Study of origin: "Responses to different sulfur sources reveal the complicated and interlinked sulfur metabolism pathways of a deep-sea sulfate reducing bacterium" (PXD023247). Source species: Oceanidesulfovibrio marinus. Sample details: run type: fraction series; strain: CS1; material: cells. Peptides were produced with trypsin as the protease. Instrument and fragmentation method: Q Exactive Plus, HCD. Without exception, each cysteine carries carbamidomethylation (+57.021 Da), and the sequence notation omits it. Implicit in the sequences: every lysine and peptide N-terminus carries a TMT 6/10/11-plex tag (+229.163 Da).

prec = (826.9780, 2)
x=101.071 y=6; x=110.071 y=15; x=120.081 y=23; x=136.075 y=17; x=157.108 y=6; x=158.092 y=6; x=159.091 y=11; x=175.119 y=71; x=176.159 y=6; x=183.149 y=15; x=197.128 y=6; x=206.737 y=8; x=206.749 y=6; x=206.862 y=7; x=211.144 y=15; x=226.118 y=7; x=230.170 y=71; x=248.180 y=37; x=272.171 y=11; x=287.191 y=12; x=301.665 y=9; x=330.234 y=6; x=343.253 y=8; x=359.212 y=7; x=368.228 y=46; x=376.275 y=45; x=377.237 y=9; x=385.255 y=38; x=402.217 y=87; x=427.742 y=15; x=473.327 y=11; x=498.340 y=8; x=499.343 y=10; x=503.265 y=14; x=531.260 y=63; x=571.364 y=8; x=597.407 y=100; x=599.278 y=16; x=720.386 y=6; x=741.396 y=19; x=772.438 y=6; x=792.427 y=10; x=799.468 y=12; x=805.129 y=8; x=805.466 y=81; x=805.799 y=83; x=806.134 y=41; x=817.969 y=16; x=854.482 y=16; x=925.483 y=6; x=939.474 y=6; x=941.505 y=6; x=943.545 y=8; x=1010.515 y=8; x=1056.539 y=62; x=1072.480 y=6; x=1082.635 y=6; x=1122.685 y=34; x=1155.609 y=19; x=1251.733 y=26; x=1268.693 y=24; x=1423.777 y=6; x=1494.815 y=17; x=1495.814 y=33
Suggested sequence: GDEPLISDVIPIR
Probability correct: 99%
Modified residues: only the fixed ones
Chemical formula: C71[13C]4H126N17[15N]O23
Calculated mass: 1651.9348 Da
Mass error: +4.0 ppm
Intensity explained: 55%
Backbone bonds with an ion: 10 of 12
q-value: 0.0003
Protein's organism: Oceanidesulfovibrio marinus
Measured neutral mass: 1651.941 Da
Order taken from the database: P4-L5, P11-I12
Identified fragments:
x=101.071 y=6 = ?; x=110.071 y=15 = ?; x=120.081 y=23 = ?; x=136.075 y=17 = ?; x=157.108 y=6 = y1-H2O; x=158.092 y=6 = y1-NH3; x=159.091 y=11 = ?; x=175.119 y=71 = y1; x=176.159 y=6 = ?; x=183.149 y=15 = int(PL-CO); x=197.128 y=6 = ?; x=206.737 y=8 = ?; x=206.749 y=6 = ?; x=206.862 y=7 = ?; x=211.144 y=15 = int(PL); x=226.118 y=7 = ?; x=230.170 y=71 = cleaved tag; x=248.180 y=37 = ?; x=272.171 y=11 = ?; x=287.191 y=12 = b1; x=301.665 y=9 = ?; x=330.234 y=6 = ?; x=343.253 y=8 = ?; x=359.212 y=7 = ?; x=368.228 y=46 = y3-NH3; x=376.275 y=45 = ?; x=377.237 y=9 = ?; x=385.255 y=38 = y3; x=402.217 y=87 = b2; x=427.742 y=15 = ?; x=473.327 y=11 = ?; x=498.340 y=8 = y4; x=499.343 y=10 = ?; x=503.265 y=14 = a3; x=531.260 y=63 = b3; x=571.364 y=8 = ?; x=597.407 y=100 = y5; x=599.278 y=16 = ?; x=720.386 y=6 = ?; x=741.396 y=19 = b5; x=772.438 y=6 = ?; x=792.427 y=10 = ?; x=799.468 y=12 = y7; x=805.129 y=8 = ?; x=805.466 y=81 = ?; x=805.799 y=83 = ?; x=806.134 y=41 = ?; x=817.969 y=16 = p-H2O++; x=854.482 y=16 = b6; x=925.483 y=6 = ?; x=939.474 y=6 = ?; x=941.505 y=6 = b7; x=943.545 y=8 = ?; x=1010.515 y=8 = ?; x=1056.539 y=62 = b8; x=1072.480 y=6 = ?; x=1082.635 y=6 = ?; x=1122.685 y=34 = y10; x=1155.609 y=19 = b9; x=1251.733 y=26 = y11; x=1268.693 y=24 = b10; x=1423.777 y=6 = ?; x=1494.815 y=17 = ?; x=1495.814 y=33 = ?